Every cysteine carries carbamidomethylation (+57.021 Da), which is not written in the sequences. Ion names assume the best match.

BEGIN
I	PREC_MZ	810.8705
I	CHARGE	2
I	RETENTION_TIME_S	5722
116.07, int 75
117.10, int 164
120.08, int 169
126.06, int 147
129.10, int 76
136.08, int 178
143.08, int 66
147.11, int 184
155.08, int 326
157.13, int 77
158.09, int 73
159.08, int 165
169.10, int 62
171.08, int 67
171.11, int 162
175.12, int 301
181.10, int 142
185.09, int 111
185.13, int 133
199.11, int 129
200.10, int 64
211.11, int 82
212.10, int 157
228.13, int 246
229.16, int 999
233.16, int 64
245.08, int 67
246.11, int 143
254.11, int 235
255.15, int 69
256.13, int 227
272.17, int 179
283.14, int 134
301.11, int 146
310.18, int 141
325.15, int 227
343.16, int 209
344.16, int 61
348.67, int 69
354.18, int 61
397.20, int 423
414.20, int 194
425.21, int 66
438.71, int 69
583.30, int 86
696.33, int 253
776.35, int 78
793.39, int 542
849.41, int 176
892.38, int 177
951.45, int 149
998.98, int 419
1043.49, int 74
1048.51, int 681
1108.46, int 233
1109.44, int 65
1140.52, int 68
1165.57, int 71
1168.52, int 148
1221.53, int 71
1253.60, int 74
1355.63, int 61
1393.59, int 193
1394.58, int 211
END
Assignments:
mz,ion
175.12,y1
228.13,b2
1108.46,y10
1394.58,y13 M+1
1393.59,y13
272.17,y2
892.38,y8
211.11,b2-NH3
158.09,y1-NH3
1221.53,y11
255.15,y2-NH3
Plausible peptides:
* VQGDLSESNCGAMPR 0.90
Formula: C63H105N21O25S2; Explained intensity: 17%; Bond coverage: 6 of 14; From protein: Contactin associated protein 1 (CNTNAP1, A0ABI7X5W1); Location: 1240-1254; Precursor neutral mass: 1619.726 Da

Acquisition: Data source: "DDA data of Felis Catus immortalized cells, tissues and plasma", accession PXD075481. Sample from Felis catus. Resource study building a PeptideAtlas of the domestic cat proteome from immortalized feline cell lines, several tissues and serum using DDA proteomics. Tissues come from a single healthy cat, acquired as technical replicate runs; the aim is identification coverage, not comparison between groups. Digestion enzyme: trypsin. Instrument and fragmentation method: Q Exactive HF, HCD.